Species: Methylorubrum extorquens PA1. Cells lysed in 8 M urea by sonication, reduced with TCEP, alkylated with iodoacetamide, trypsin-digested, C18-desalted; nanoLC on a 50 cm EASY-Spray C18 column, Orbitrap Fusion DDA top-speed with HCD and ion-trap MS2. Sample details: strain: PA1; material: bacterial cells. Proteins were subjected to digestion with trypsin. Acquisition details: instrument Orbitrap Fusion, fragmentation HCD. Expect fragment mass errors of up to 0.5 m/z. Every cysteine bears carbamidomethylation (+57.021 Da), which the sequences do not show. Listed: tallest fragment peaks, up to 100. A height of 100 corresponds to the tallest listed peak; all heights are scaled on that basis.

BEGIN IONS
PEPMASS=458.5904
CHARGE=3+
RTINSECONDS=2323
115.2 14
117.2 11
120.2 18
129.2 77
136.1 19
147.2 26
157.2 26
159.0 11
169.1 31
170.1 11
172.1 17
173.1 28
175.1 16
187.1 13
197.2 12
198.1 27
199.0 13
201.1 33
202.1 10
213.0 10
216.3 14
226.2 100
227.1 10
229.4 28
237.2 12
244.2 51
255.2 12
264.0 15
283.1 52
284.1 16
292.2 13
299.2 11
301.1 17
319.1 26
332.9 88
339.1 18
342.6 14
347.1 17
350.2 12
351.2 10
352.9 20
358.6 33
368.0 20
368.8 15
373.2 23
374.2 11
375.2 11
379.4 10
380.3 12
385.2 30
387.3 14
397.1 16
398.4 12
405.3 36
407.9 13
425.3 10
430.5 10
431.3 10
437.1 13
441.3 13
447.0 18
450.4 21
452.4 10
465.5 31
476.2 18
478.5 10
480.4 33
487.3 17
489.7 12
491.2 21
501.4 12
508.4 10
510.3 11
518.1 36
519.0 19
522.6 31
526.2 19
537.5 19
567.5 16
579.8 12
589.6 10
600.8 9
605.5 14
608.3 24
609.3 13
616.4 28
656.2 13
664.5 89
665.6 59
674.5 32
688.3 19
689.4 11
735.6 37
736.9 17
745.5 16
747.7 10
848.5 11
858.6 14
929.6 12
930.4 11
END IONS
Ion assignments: 147.2 = y(1), 373.2 = y(3), 510.3 = y(4), 567.5 = y(5), 664.5 = y(6), 332.9 = y(6)++, 735.6 = y(7), 848.5 = y(8), 537.5 = y(10)++, 187.1 = b(2), 301.1 = b(3), 398.4 = b(4), 526.2 = b(5), 501.4 = b(10)++, 129.2 = y(1)-H2O, 169.1 = b(2)-H2O
Possible sequences:
1. EGNPQLAPGHLLK, secure, 99%
Calculated mass: 1372.7463 Da
Precursor mass error: +2.2 ppm
Bond coverage: 10 of 12
Protein match: Chaperone protein ClpB (clpB, B7L2I0)
Observed mass: 1372.749 Da
Residues whose order the peaks leave open: E1-G2